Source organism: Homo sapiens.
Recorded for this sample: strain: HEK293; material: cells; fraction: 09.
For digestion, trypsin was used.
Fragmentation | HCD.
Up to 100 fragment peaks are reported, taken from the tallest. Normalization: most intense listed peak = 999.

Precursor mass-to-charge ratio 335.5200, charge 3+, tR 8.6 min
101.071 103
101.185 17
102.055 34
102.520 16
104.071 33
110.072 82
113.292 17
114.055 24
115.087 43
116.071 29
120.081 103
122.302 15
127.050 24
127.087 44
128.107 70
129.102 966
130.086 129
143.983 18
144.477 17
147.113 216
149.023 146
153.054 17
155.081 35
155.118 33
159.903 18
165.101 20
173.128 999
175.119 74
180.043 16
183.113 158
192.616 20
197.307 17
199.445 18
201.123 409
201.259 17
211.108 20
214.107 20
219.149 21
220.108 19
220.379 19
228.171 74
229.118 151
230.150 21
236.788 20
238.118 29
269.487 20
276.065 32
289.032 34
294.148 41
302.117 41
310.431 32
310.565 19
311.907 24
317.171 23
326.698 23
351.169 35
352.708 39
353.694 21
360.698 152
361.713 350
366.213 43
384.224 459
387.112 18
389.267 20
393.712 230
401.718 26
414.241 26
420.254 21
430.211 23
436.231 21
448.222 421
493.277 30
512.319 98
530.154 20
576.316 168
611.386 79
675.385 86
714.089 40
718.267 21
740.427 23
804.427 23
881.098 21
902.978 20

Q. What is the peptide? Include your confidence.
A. TVEVKPGM[Oxidation]K
Assignment confidence: almost certain
Runners-up: none

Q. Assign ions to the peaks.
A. a2 (173.128), y1-H2O (129.102), y4-CH4SO (384.224), y4 (448.222), b2 (201.123), y7-H2O^2 (393.712), y1 (147.113), y5 (576.316), b2-H2O (183.113), internal VE (229.118), y1-NH3 (130.086), y5-CH4SO (512.319), y6 (675.385), y6-CH4SO (611.386), internal VK (228.171), internal PG-CO (127.087), internal PGM[Oxidation] (302.117), y2 (294.148), internal PG (155.081), y3 (351.169), imm(E) (102.055), y4-H2O (430.211), y7-CH4SO (740.427), y7 (804.427), y2-CH4SO (230.150), internal VE-H2O (211.108)

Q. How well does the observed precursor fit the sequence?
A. Theoretical m/z = 335.5197, thus error = +0.9 ppm.